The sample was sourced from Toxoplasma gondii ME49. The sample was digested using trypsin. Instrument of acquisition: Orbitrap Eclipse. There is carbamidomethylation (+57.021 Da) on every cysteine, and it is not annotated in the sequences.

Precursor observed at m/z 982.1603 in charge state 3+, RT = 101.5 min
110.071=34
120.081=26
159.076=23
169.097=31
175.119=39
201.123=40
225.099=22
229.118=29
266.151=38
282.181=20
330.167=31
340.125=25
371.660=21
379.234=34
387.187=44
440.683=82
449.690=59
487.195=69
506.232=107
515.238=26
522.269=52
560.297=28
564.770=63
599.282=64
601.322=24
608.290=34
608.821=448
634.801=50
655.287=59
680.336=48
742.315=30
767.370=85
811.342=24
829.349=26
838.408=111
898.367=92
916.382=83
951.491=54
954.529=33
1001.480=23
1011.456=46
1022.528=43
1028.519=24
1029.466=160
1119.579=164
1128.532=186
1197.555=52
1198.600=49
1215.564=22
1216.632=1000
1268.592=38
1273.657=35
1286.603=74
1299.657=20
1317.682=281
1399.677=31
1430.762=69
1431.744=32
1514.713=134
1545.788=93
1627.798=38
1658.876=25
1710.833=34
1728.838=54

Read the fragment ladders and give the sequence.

A neutral mass of 2943.459 Da follows from the precursor at m/z 982.1603 with charge 3+.

y ions read from the C-terminal end; the starting point is water plus a proton (19.018):
y1 175.119: +156.101 = R
y? 522.269: +347.150 = unidentified residues
y? 680.336: +158.067 = a gap that fits A + S, or G + T (order open)
y? 767.370: +87.034 = S
y? 838.408: +71.038 = A
y? 951.491: +113.083 = L/I
y? 1022.528: +71.037 = A
y? 1119.579: +97.051 = P
y? 1216.632: +97.053 = P
y? 1317.682: +101.050 = T
y? 1430.762: +113.080 = L/I
y? 1545.788: +115.026 = D
y? 1658.876: +113.088 = L/I
Step from the final y ion to the whole peptide (MH+): 1285.59 = unidentified residues

b ions, from the N-terminus, starting at a proton (1.007):
b2 225.099: +224.092 = a gap that fits H + S (order open)
b3 340.125: +115.026 = D
b4 487.195: +147.070 = F
b6 655.287: +168.092 = a gap that fits A + P (order open)
b7 742.315: +87.028 = S
b8 829.349: +87.034 = S
b9 916.382: +87.033 = S
b10 1029.466: +113.084 = L/I
b11 1128.532: +99.066 = V
b12 1215.564: +87.032 = S
b13 1286.603: +71.039 = A
b14 1399.677: +113.074 = L/I
b15 1514.713: +115.036 = D
b16 1627.798: +113.085 = L/I
b17 1728.838: +101.040 = T

These singly charged ions give only part of the sequence: [224.092 Da]DF[168.092 Da]SSSLVSALDLTPPALAS[158.067 Da][347.150 Da]R. I and L are not distinguished.

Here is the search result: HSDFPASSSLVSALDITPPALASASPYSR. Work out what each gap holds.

HS weighs 224.091, for the gap of 224.092.
PA weighs 168.090, for the gap of 168.092.
AS weighs 158.069, for the gap of 158.067.
PYS weighs 347.148, for the gap of 347.150.
Peptide mass: 2943.461 Da (calculated).

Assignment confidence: very high
Interpreted peaks: {"imm. H": 110.071, "imm. F": 120.081, "internal AS": 159.076, "internal PA": 169.097, "y1": 175.119, "internal SL": 201.123, "b2": 225.099, "internal LD": 229.118, "internal PPA": 266.151, "internal PAL": 282.181, "internal DIT": 330.167, "b3": 340.125, "b7²⁺": 371.660, "internal PPAL": 379.234, "internal SALD": 387.187, "b9-H2O²⁺": 449.690, "b4": 487.195, "b10-H2O²⁺": 506.232, "b10²⁺": 515.238, "y4": 522.269, "y11²⁺": 560.297, "b11²⁺": 564.770, "b12-H2O²⁺": 599.282, "b12²⁺": 608.290, "y12²⁺": 608.821, "b13-H2O²⁺": 634.801, "b6": 655.287, "y6": 680.336, "b7": 742.315, "y7": 767.370, "b8-H2O": 811.342, "b8": 829.349, "y8": 838.408, "b9-H2O": 898.367, "b9": 916.382, "y9": 951.491, "b10-H2O": 1011.456, "y10": 1022.528, "b10": 1029.466, "y11": 1119.579, "b11": 1128.532, "b12-H2O": 1197.555, "b12": 1215.564, "y12": 1216.632, "b13-H2O": 1268.592, "b13": 1286.603, "y13": 1317.682, "b14": 1399.677, "y14": 1430.762, "b15": 1514.713, "y15": 1545.788, "b16": 1627.798, "y16": 1658.876, "b17-H2O": 1710.833, "b17": 1728.838}